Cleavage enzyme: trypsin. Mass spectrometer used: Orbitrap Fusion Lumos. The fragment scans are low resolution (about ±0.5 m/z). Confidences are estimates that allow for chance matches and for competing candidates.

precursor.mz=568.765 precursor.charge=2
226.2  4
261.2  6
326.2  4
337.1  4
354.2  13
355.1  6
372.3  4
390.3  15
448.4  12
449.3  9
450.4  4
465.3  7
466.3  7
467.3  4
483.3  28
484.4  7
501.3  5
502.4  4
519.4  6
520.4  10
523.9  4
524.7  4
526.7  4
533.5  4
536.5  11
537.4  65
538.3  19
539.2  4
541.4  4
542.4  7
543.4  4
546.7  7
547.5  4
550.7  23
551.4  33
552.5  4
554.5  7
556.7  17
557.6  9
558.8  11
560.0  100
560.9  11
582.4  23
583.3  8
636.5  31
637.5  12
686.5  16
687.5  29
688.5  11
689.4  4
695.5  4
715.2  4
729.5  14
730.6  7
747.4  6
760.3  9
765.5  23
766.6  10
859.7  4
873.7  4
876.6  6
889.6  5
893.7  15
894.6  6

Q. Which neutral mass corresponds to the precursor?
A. Subtract 1.00728 from the m/z and multiply the result by 2: 1135.515 Da.

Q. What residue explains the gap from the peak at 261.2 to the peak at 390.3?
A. The interval measures 129.1 and matches glutamate (E), residue mass 129.0.

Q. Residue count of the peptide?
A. Its length is 10 residues.

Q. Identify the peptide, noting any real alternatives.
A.
  ENGAEVFENK, 0.99

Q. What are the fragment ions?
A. 261.2 -> y2, 390.3 -> y3, 537.4 -> y4, 636.5 -> y5, 765.5 -> y6, 501.3 -> b5, 747.4 -> b7, 519.4 -> y4-H2O, 520.4 -> y4-NH3, 226.2 -> b2-H2O, 354.2 -> b4-H2O, 483.3 -> b5-H2O, 582.4 -> b6-H2O, 729.5 -> b7-H2O, 560.0 -> precursor-H2O++, 538.3 -> y4 13C, 637.5 -> y5 13C, 730.6 -> b7-H2O 13C, 766.6 -> y6 13C

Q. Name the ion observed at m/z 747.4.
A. That peak, m/z 747.4, is b7: the first 7 residues (ENGAEVF), charge 1+.

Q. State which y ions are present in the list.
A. y2, y3, y4, y5 and y6.

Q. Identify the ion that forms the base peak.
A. The signal at m/z 560.0 corresponds to precursor-H2O++, namely the whole peptide after loss of water.